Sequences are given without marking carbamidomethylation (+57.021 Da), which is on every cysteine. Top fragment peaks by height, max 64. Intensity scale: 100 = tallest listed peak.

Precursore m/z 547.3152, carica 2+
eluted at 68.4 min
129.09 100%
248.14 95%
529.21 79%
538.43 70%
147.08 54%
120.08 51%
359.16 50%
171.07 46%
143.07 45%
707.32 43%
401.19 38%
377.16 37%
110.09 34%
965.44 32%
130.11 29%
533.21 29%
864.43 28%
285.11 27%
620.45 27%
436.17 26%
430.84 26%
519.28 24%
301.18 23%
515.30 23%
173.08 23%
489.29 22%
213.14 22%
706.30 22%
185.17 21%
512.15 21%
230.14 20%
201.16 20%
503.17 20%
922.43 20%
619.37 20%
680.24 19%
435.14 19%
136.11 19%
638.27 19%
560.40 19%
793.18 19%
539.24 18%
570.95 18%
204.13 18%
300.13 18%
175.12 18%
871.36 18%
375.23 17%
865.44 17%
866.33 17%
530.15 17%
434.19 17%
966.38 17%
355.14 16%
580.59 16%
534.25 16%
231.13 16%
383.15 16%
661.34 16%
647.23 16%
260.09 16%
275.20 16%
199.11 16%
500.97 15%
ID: KTAISLFEGK
ID confidence: 0.99
Molecular formula: C50H84N12O15 | Calculated mass: 1092.6179 Da | Mass error: -1.9 ppm | Explained intensity: 27% | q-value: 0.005 | Protein match: Actin-related protein 8 (Actr8, Q8R2S9) | Protein positions: 498-507 | Protein's organism: Mus musculus | Precursor neutral mass: 1092.616 Da | Stretches of unproven order: S5-E8
What each peak is:
129.09 100% y1-H2O
248.14 95% ?
529.21 79% ?
538.43 70% precursor-H2O++
147.08 54% y1
120.08 51% immonium F
359.16 50% ?
171.07 46% ?
143.07 45% ?
707.32 43% ?
401.19 38% ?
377.16 37% ?
110.09 34% ?
965.44 32% y9
130.11 29% ?
533.21 29% ?
864.43 28% y8
285.11 27% ?
620.45 27% ?
436.17 26% ?
430.84 26% ?
519.28 24% ?
301.18 23% b3
515.30 23% ?
173.08 23% ?
489.29 22% ?
213.14 22% b2-NH3
706.30 22% ?
185.17 21% ?
512.15 21% ?
230.14 20% b2
201.16 20% ?
503.17 20% ?
922.43 20% ?
619.37 20% ?
680.24 19% y6
435.14 19% ?
136.11 19% ?
638.27 19% ?
560.40 19% ?
793.18 19% ?
539.24 18% ?
570.95 18% ?
204.13 18% y2
300.13 18% ?
175.12 18% ?
871.36 18% ?
375.23 17% ?
865.44 17% y8 isotope
866.33 17% ?
530.15 17% ?
434.19 17% ?
966.38 17% y9 isotope
355.14 16% ?
580.59 16% ?
534.25 16% ?
231.13 16% ?
383.15 16% ?
661.34 16% ?
647.23 16% ?
260.09 16% ?
275.20 16% ?
199.11 16% ?
500.97 15% ?

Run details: Source organism: Mus musculus. The sample: material: foetal testis; time: embryonic day 16.5; genotype: Spocd1 HA-tagged (Spocd1HA/+); treatment: benzonase; extract: anti-HA immunoprecipitation. Cleaved with trypsin. Acquisition details: instrument Orbitrap Fusion Lumos, fragmentation HCD. MS2 resolution: low (0.5 m/z tolerance).